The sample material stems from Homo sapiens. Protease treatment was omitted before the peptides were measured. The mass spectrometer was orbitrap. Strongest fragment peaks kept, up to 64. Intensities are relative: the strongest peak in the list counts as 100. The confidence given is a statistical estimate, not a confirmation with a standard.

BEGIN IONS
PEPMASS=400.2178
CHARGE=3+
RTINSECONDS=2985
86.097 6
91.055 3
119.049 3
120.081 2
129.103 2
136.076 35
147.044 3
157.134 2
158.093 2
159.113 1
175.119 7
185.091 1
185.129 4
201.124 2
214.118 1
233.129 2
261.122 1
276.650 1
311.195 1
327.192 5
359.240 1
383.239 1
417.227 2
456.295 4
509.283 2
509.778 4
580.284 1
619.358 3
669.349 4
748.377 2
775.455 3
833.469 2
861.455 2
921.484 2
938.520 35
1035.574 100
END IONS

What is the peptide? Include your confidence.
1. YPYRYPALR - confident

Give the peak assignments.
y8 at 1035.574, y7 at 938.520, imm Y at 136.076, y1 at 175.119, imm L/I at 86.097, y4 at 456.295, internal AL at 185.129, y8-NH3²⁺ at 509.778, y5 at 619.358, y6 at 775.455, internal AL-CO at 157.134, a2 at 233.129, internal PYRYPA at 748.377, internal PYR at 417.227, y7-NH3 at 921.484, y1-NH3 at 158.093, y3 at 359.240, b4 at 580.284, b2 at 261.122

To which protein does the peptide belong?
Alpha-adducin (ADD1, P35611), residues 393 to 401.

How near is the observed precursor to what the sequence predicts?
Calculated m/z 400.2171 implies an error of +1.7 ppm.

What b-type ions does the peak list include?
b2 and b4.